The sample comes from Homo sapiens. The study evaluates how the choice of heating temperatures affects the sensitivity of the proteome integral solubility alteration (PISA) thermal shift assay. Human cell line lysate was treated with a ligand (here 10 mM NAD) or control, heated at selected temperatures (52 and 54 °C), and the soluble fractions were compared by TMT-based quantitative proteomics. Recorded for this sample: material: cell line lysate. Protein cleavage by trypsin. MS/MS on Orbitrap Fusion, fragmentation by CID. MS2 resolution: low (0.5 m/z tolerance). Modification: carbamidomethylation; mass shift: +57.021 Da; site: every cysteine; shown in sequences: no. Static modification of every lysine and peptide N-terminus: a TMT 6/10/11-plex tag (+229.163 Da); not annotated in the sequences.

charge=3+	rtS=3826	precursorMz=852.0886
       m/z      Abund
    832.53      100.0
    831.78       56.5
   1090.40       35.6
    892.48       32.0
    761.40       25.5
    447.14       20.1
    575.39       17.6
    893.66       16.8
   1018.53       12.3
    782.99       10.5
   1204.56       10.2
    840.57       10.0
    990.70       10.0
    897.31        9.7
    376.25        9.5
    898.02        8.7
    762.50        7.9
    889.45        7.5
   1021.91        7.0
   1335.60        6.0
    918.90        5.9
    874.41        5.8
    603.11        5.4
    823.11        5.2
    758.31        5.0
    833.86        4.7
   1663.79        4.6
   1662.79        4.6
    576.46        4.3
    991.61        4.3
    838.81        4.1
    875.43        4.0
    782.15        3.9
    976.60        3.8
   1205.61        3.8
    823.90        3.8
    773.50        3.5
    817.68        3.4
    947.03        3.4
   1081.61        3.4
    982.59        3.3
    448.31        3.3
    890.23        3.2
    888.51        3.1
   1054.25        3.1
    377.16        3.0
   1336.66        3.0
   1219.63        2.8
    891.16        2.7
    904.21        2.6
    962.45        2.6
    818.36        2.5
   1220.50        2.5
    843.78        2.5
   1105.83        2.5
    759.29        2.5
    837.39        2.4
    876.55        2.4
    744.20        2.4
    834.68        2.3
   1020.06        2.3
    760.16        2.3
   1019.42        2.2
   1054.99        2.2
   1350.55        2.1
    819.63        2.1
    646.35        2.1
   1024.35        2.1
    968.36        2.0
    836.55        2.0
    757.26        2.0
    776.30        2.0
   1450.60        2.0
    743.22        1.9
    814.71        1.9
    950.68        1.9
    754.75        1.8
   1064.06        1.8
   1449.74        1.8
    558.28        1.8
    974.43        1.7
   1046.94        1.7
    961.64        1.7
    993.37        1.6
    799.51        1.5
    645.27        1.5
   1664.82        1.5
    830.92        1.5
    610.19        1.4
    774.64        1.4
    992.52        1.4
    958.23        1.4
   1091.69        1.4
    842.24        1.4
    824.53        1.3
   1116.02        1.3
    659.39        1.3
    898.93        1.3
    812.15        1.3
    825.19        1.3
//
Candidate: SVNEVMEWMNNVMN(+0.98)AQAK, very strong
Modifications: deamidation on N14; Chemical formula: C103[13C]8H178N26[15N]2O34S3; Calculated monoisotopic mass: 2553.2431 Da; Error: +0.3 ppm; Intensity explained: 52%; Cleavages seen: 10 of 17; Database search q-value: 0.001; Protein match: Heat shock protein 105 kDa (HSPH1, Q92598); Residues: 754-771; Organism: Homo sapiens; Neutral mass: 2553.244 Da; Order taken from the database: S1-V5, N10-V12, Q16-A17
Annotated peaks: y1 = 376.25, y3 = 575.39, y4 = 646.35, y5 = 761.40, y6 = 892.48, y9 = 1219.63, y10 = 1350.55, b5 = 758.31, b6 = 889.45, b7 = 1018.53, b8 = 1204.56, b9 = 1335.60, b12 = 1662.79, b12^2+ = 831.78, b13^2+ = 897.31, b15^2+ = 990.70, b17^2+ = 1090.40, y6-H2O = 874.41, y2 or y6^2+ = 447.14, y1 M+1 = 377.16, y3 M+1 = 576.46, b5 M+1 = 759.29, y5 M+1 = 762.50, y6 M+1 = 893.66, b7 M+1 = 1019.42, b8 M+1 = 1205.61, y9 M+1 = 1220.50, b9 M+1 = 1336.66, b12 M+1 = 1663.79